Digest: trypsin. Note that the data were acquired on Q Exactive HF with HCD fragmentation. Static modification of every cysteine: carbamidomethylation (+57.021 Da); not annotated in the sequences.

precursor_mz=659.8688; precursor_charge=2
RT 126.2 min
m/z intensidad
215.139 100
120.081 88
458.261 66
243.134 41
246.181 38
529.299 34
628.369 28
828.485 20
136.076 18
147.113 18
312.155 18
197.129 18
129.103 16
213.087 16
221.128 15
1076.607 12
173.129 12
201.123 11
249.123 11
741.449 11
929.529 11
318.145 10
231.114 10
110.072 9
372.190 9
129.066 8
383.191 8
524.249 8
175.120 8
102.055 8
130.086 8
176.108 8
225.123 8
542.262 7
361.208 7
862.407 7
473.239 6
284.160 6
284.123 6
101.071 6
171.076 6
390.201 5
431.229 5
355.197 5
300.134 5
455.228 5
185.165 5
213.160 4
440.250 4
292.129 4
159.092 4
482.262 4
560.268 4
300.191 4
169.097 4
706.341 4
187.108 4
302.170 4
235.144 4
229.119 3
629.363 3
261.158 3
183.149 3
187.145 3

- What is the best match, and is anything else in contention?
  EIFTSIVAPDVK
Chance of being right: 99%
Could also be: n/a

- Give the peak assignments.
  102.055 -> a1 | 120.081 -> imm(F) | 129.103 -> y1-H2O | 130.086 -> y1-NH3 | 147.113 -> y1 | 169.097 -> internal AP | 173.129 -> internal SI-CO | 185.165 -> internal IV-CO | 201.123 -> internal SI | 213.087 -> internal PD | 213.160 -> internal IV | 215.139 -> a2 | 221.128 -> internal FT-CO | 225.123 -> b2-H2O | 231.114 -> internal FT-H2O | 243.134 -> b2 | 246.181 -> y2 | 249.123 -> internal FT | 261.158 -> internal IF | 284.123 -> internal APD | 284.160 -> internal TSI-H2O | 300.191 -> internal SIV | 302.170 -> internal TSI | 312.155 -> internal PDV | 361.208 -> y3 | 372.190 -> b3-H2O | 383.191 -> internal VAPD | 390.201 -> b3 | 440.250 -> y4-H2O | 458.261 -> y4 | 473.239 -> b4-H2O | 529.299 -> y5 | 560.268 -> b5-H2O | 628.369 -> y6 | 741.449 -> y7 | 828.485 -> y8 | 929.529 -> y9 | 1076.607 -> y10